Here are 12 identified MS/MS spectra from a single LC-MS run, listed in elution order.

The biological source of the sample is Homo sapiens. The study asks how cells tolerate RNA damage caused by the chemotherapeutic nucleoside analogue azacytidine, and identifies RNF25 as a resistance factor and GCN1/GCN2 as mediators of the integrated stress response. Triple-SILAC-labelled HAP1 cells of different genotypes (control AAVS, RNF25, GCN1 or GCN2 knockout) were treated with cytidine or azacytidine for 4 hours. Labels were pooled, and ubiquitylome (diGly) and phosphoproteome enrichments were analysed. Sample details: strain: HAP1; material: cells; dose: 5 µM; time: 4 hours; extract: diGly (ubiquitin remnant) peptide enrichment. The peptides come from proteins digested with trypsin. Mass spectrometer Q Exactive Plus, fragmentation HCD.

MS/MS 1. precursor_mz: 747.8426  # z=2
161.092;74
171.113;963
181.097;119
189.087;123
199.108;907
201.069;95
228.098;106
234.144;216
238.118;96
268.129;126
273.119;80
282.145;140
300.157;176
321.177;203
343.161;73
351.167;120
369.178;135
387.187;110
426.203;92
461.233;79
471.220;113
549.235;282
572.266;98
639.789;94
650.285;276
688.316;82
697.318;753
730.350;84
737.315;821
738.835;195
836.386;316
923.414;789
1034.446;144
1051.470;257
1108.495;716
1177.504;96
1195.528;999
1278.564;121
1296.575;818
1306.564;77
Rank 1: TPTSGQSVSTC[+125.0477]SSK
Conf.: very likely
Alternative assignments: none in contention
Peak labels:
161.092,TS-CO internal
171.113,a2
181.097,b2-H2O
189.087,TS internal
199.108,b2
234.144,y2
273.119,SGQ internal
282.145,b3-H2O
300.157,b3
321.177,y3
343.161,PTSG internal
369.178,b4-H2O
387.187,b4
426.203,b5-H2O
471.220,PTSGQ internal
549.235,y4
572.266,b6
639.789,y12-H2O++
650.285,y5
688.316,y13-H2O++
697.318,y13++
737.315,y6
738.835,p-H2O++
836.386,y7
923.414,y8
1034.446,y9-NH3
1051.470,y9
1108.495,y10
1195.528,y11
1278.564,y12-H2O
1296.575,y12

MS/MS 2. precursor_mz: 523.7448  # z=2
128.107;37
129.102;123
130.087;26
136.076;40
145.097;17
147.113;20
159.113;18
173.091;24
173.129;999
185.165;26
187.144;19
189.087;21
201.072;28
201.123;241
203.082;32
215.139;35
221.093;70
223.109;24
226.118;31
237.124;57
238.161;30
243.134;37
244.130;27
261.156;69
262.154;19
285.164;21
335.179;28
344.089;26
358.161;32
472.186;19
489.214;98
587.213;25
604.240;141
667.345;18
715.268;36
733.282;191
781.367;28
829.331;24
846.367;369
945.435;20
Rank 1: TVIEDC[+125.0477]NK
Conf.: very likely
Alternative assignments: none in contention
Peak labels:
129.102,y1-H2O
130.087,y1-NH3
147.113,y1
173.129,a2
201.123,b2
215.139,IE-CO internal
243.134,IE internal
244.130,y2-NH3
261.156,y2
344.089,DC[+125.0477] internal
358.161,IED internal
472.186,y3-NH3
489.214,y3
587.213,y4-NH3
604.240,y4
715.268,y5-H2O
733.282,y5
846.367,y6
945.435,y7

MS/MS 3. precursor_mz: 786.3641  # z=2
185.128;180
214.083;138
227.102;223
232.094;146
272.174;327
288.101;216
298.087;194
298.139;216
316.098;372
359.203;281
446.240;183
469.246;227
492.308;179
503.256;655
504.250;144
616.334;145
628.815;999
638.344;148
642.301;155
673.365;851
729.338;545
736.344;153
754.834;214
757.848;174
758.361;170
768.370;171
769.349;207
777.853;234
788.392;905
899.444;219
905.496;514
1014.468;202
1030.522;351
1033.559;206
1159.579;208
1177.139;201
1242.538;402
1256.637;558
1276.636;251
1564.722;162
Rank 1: C[+125.0477]SPEK[+114.0429]DGLGSSPR
Conf.: very likely
Alternative assignments: none in contention
Peak labels:
214.083,GSS-H2O internal
227.102,PE internal
232.094,GSS internal
272.174,y2
288.101,a2
298.087,b2-H2O
316.098,b2
359.203,y3
446.240,y4
469.246,PEK[+114.0429] internal
503.256,y5
616.334,y6
628.815,y11++
673.365,y7
777.853,p-NH3++
788.392,y8
1030.522,y9
1159.579,y10
1256.637,y11

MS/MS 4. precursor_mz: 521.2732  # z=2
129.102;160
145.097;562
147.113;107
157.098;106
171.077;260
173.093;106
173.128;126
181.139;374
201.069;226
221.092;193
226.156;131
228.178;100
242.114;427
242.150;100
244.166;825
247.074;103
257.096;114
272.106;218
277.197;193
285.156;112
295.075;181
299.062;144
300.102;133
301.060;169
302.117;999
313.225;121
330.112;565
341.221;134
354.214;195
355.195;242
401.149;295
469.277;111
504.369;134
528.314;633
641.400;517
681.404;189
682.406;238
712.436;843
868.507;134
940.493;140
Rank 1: TC[+125.0477]ALGVQPK
Conf.: very likely
Alternative assignments: none in contention
Peak labels:
129.102,y1-H2O
147.113,y1
157.098,GV internal
226.156,y2-H2O
242.150,ALG internal
244.166,y2
272.106,C[+125.0477]A-CO internal
285.156,GVQ internal
300.102,C[+125.0477]A internal
302.117,a2
330.112,b2
341.221,ALGV internal
354.214,y3-H2O
355.195,y3-NH3
401.149,b3
528.314,y5
641.400,y6
712.436,y7
940.493,y8

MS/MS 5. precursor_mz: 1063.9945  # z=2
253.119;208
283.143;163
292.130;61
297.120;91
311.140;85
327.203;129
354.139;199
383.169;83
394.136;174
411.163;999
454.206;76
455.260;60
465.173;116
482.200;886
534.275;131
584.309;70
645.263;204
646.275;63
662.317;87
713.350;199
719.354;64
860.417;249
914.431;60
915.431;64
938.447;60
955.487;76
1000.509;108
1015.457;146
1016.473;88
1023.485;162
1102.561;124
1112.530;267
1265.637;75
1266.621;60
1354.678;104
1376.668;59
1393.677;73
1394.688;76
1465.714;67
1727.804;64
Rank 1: (pyro)-QANGGAYQK(gg)PTKQEEFYA
Conf.: near certain
Alternative assignments: none in contention
Modifications: cyclisation to pyroglutamate on the N-terminus and a diglycine remnant of ubiquitin on K9
Residues the ladder does not order: Q1-N3, P10-T11, K12-E15, Y17-A18
Peak labels:
253.119,y2
283.143,FY-CO internal
292.130,YQ internal
297.120,b3
311.140,FY internal
327.203,PTK internal
354.139,b4
383.169,a5
394.136,b5-NH3
411.163,b5
454.206,a6
455.260,PTKQ internal
465.173,b6-NH3
482.200,b6
584.309,PTKQE internal
645.263,b7
713.350,PTKQEE internal
914.431,y7
915.431,y7 M+1
1015.457,b9
1354.678,y10
1465.714,y11-NH3
1727.804,b15

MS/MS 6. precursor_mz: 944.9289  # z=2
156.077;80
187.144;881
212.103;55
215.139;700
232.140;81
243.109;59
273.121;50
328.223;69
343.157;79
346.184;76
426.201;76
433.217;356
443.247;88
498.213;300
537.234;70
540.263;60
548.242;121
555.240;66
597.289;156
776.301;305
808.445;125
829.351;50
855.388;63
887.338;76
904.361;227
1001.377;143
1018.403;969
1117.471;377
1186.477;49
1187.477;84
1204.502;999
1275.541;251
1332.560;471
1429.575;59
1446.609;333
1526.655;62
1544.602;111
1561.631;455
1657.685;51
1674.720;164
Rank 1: TLLDNGASVNQC[+125.0477]DSNGR
Conf.: very likely
Alternative assignments: none in contention
Peak labels:
187.144,a2
215.139,b2
232.140,y2
243.109,NQ internal
328.223,b3
346.184,y3
433.217,y4
443.247,b4
540.263,b5-NH3
548.242,y5
597.289,b6-NH3
776.301,y6
829.351,y15-NH3++
887.338,y7-NH3
904.361,y7
1001.377,y8-NH3
1018.403,y8
1117.471,y9
1187.477,y10-NH3
1204.502,y10
1275.541,y11
1332.560,y12
1429.575,y13-NH3
1446.609,y13
1526.655,b14-NH3
1544.602,y14-NH3
1561.631,y14
1674.720,y15

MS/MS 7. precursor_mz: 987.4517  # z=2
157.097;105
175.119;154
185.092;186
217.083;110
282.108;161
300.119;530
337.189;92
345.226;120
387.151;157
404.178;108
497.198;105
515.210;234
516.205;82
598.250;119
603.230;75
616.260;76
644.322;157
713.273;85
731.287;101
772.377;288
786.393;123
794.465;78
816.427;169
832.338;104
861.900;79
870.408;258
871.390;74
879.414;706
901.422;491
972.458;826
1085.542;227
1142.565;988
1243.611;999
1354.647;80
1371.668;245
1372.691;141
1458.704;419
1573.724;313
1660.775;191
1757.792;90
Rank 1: TDPSDSQTGLAEQC[+125.0477]AGIR
Conf.: very likely
Alternative assignments: none in contention
Peak labels:
157.097,PS-CO internal
175.119,y1
185.092,PS internal
217.083,b2
282.108,DPS-H2O internal
300.119,DPS internal
345.226,y3
387.151,PSDS internal
515.210,PSDSQ internal
603.230,b6
616.260,PSDSQT internal
644.322,y5
713.273,b7-H2O
731.287,b7
772.377,y6
832.338,b8
870.408,y16-H2O++
879.414,y16++
901.422,y7
972.458,y8
1085.542,y9
1142.565,y10
1243.611,y11
1354.647,y12-NH3
1371.668,y12
1458.704,y13
1573.724,y14
1660.775,y15

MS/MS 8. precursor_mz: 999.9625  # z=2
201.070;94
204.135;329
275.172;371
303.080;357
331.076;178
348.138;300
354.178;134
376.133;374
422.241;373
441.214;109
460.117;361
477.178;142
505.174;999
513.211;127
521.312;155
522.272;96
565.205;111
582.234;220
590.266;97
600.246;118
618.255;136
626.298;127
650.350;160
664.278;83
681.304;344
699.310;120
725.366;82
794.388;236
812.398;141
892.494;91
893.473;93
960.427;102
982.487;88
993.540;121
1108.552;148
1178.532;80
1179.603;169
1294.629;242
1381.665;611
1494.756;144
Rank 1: C[+125.0477]FEISDADTK[+114.0429]EVFAGK
Conf.: very likely
Alternative assignments: none in contention
Peak labels:
201.070,a1
204.135,y2
275.172,y3
348.138,a2
376.133,b2
422.241,y4
477.178,a3
505.174,b3
521.312,y5
590.266,a4
600.246,b4-H2O
618.255,b4
650.350,y6
812.398,y14++
892.494,y7
993.540,y8
1108.552,y9
1179.603,y10
1294.629,y11
1381.665,y12
1494.756,y13

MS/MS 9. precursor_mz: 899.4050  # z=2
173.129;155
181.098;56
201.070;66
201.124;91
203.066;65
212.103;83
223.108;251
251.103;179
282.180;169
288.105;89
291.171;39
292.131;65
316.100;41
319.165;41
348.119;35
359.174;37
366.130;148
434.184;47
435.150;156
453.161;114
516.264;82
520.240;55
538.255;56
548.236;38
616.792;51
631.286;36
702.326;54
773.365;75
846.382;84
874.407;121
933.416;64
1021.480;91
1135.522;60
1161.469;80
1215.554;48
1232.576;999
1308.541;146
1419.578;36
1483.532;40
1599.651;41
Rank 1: SYDSLPNFTAADC[+125.0477]LR
Conf.: very likely
Alternative assignments: none in contention
Peak labels:
173.129,SL-CO internal
201.124,SL internal
203.066,DS internal
212.103,PN internal
223.108,a2
251.103,b2
348.119,b3-H2O
359.174,PNF internal
366.130,b3
435.150,b4-H2O
453.161,b4
516.264,y3
548.236,b5-H2O
616.792,y10++
631.286,y4
702.326,y5
773.365,y6
874.407,y7
1021.480,y8
1135.522,y9
1215.554,y10-NH3
1232.576,y10

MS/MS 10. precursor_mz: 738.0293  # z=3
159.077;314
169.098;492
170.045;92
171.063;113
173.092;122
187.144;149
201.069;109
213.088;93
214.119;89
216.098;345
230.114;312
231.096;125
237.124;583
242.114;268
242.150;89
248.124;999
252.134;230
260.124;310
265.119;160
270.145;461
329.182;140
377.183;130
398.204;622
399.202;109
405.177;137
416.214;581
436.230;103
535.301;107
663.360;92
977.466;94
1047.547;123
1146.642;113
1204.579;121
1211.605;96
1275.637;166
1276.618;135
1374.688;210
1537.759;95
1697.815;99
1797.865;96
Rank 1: SATYC[+125.0477]EQLLQHVQAVPATQ
Conf.: very likely
Alternative assignments: none in contention
Peak labels:
159.077,b2
169.098,PA internal
173.092,AT internal
230.114,y2-H2O
231.096,y2-NH3
237.124,TY-CO internal
242.114,b3-H2O
242.150,QL internal
248.124,y2
252.134,PAT-H2O internal
260.124,b3
265.119,TY internal
270.145,PAT internal
398.204,y4-H2O
405.177,b4-H2O
416.214,y4
436.230,HVQA internal

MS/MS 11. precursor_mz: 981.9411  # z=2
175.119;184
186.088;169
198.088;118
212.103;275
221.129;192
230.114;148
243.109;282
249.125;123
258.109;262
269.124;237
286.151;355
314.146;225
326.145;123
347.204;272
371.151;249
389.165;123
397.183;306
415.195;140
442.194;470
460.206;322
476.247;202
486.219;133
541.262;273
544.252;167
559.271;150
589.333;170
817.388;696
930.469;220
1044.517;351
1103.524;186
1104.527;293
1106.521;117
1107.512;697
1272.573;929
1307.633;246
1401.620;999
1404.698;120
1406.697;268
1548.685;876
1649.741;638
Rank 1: GGAGATFEC[+125.0477]NIC[+125.0477]LETAR
Conf.: very likely
Alternative assignments: none in contention
Peak labels:
175.119,y1
186.088,b3
212.103,GAT-H2O internal
221.129,TF-CO internal
230.114,GAT internal
243.109,b4
249.125,TF internal
286.151,a5
314.146,b5
347.204,y3
397.183,b6-H2O
415.195,b6
476.247,y4
544.252,b7-H2O
589.333,y5
817.388,y6
930.469,y7
1044.517,y8
1272.573,y9
1401.620,y10
1548.685,y11
1649.741,y12

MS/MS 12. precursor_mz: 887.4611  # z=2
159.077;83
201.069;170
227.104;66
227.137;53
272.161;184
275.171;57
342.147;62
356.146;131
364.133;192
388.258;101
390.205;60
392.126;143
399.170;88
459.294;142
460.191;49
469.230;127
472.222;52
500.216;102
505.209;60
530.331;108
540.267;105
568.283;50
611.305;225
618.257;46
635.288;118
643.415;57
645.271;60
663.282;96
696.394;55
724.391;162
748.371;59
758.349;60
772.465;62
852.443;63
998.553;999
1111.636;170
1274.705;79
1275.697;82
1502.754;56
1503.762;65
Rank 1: TGLC[+125.0477]YLPEELAALQK
Conf.: very likely
Alternative assignments: none in contention
Peak labels:
159.077,b2
227.104,PE internal
272.161,b3
275.171,y2
342.147,LC[+125.0477] internal
356.146,PEE internal
364.133,C[+125.0477]Y-CO internal
388.258,y3
392.126,C[+125.0477]Y internal
399.170,GLC[+125.0477] internal
459.294,y4
469.230,LPEE internal
472.222,a4
500.216,b4
505.209,LC[+125.0477]Y internal
530.331,y5
540.267,PEELA internal
611.305,PEELAA internal
635.288,a5
643.415,y6
645.271,b5-H2O
663.282,b5
758.349,b6-H2O
772.465,y7
998.553,y9
1111.636,y10
1274.705,y11
1502.754,y12
1503.762,y12 M+1